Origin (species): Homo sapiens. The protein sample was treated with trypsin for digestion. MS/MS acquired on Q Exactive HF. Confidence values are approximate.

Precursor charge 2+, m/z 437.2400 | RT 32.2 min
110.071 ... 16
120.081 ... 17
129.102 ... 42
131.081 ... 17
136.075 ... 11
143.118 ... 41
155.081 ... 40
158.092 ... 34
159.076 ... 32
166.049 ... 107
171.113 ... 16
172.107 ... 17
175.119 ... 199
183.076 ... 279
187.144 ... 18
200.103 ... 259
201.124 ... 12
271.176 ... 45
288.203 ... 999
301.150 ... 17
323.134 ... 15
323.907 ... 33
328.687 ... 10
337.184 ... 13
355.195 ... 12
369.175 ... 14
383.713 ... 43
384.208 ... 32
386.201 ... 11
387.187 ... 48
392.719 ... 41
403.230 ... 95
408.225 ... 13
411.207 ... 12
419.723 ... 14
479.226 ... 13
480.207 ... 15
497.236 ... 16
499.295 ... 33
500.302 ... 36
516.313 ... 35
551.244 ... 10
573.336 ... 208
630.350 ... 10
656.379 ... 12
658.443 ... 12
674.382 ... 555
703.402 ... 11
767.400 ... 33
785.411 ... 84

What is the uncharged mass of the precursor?
First m/z − 1.00728, then × 2: 872.465 Da.

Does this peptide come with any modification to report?
No reportable modification.

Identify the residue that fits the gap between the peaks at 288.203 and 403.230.
It works out to 115.027, which fits aspartate (D) (residue mass 115.027).

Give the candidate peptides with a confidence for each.
AQTGLDIR (prob. 90%)

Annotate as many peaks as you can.
175.119: y(1) | 288.203: y(2) | 403.230: y(3) | 516.313: y(4) | 573.336: y(5) | 674.382: y(6) | 200.103: b(2) | 301.150: b(3) | 158.092: y(1)-17 | 271.176: y(2)-17 | 386.201: y(3)-17 | 328.687: y(6)-18^2 | 785.411: y(7)-17 | 392.719: y(7)-18^2 | 183.076: b(2)-17 | 172.107: a(2) | 131.081: int TG-28 | 143.118: int GL-28 | 159.076: int TG | 171.113: int GL | 387.187: int TGLD

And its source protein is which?
Acyl-coenzyme A synthetase ACSM2A, mitochondrial (ACSM2A, Q08AH3), residues 351 to 358 (shared; other genes: 1).